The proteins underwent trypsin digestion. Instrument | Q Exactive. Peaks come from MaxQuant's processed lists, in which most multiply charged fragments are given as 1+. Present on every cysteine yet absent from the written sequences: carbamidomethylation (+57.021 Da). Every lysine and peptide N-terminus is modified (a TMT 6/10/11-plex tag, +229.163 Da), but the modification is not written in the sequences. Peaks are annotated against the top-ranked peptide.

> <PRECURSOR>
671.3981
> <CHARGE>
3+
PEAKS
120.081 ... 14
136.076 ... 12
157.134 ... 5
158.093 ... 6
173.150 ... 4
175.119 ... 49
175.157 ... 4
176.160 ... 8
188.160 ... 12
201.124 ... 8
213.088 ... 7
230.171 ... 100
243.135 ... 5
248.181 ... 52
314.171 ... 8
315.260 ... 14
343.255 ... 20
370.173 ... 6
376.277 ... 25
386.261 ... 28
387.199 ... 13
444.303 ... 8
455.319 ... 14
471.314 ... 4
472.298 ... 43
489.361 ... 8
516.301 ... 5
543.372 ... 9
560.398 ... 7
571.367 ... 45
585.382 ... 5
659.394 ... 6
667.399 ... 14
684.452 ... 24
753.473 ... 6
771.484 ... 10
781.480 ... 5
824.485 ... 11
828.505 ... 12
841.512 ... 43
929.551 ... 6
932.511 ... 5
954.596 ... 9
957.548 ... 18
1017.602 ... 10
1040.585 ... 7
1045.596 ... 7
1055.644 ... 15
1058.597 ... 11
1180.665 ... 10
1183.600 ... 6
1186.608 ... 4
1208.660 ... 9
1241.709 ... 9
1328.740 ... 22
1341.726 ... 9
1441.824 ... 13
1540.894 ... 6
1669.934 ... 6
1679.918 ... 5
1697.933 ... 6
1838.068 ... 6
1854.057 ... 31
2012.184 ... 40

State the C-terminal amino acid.
The residue is arginine (R).

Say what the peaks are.
y1	175.12
y3	387.20
y5	841.51
y6	954.60
y7	1055.64
y9	1241.71
y10	1328.74
y11	1441.82
y12	1540.89
y13	1669.93
b1	343.26
b2	472.30
b3	571.37
b4	684.45
b5	771.48
b6	828.51
b7	957.55
b8	1058.60
b13	1838.07
y1-NH3	158.09
y3-NH3	370.17
y5-NH3	824.49
b5-H2O	753.47
b8-H2O	1040.59
a1	315.26
a2	444.30
a3	543.37
a7	929.55
precursor	2012.18
internal IS	201.12
internal PD	213.09
internal PK	455.32
internal PKPD	667.40
whole tag	230.17

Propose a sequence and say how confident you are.
LEVISGETLPKPDR
Probability correct: 99%

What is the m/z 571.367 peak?
The ion b3 gives the peak at m/z 571.367; it corresponds to the first 3 residues (LEV), charge 1+.

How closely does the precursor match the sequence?
The theoretical m/z is 671.3979, which gives an error of +0.3 ppm.